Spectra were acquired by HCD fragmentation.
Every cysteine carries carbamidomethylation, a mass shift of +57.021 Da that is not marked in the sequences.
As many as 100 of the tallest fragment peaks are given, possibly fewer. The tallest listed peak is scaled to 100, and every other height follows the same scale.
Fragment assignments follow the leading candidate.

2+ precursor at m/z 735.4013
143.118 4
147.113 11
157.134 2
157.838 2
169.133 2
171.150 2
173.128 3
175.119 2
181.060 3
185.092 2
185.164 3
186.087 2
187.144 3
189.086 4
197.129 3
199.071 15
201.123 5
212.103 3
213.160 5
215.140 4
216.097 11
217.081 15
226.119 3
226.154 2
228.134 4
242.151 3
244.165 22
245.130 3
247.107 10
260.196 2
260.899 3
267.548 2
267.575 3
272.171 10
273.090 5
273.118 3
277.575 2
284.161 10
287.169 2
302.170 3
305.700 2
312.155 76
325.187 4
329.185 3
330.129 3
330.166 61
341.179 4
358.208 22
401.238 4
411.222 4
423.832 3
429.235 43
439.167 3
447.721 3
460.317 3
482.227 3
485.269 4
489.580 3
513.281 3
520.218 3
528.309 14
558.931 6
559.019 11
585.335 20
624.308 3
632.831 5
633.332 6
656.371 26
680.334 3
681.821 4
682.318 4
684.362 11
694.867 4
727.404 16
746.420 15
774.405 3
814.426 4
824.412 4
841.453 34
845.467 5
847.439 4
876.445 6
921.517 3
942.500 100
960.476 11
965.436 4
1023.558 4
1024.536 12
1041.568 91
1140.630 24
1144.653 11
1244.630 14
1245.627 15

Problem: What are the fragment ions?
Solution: {"147.113": "y1", "173.128": "VT-CO internal", "185.164": "LV-CO internal", "186.087": "NA internal", "187.144": "TL-CO internal", "189.086": "a2", "197.129": "TL-H2O internal", "199.071": "b2-H2O", "201.123": "VT internal", "212.103": "NP internal", "213.160": "LV internal", "215.140": "TL internal", "216.097": "TN internal", "217.081": "b2", "226.154": "y2-H2O", "228.134": "LN internal", "244.165": "y2", "302.170": "a3", "312.155": "b3-H2O", "325.187": "LNP internal", "330.166": "b3", "341.179": "y3-NH3", "358.208": "y3", "401.238": "a4", "411.222": "b4-H2O", "429.235": "b4", "528.309": "b5", "585.335": "y6", "656.371": "y7", "727.404": "y8", "814.426": "b8", "841.453": "y9", "1023.558": "y11-H2O", "1024.536": "y11-NH3", "1041.568": "y11", "1140.630": "y12"}

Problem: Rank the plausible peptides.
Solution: DTLVVTNAAGGLNPK
Match confidence: high, 99%

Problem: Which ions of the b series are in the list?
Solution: b2, b3, b4, b5 and b8.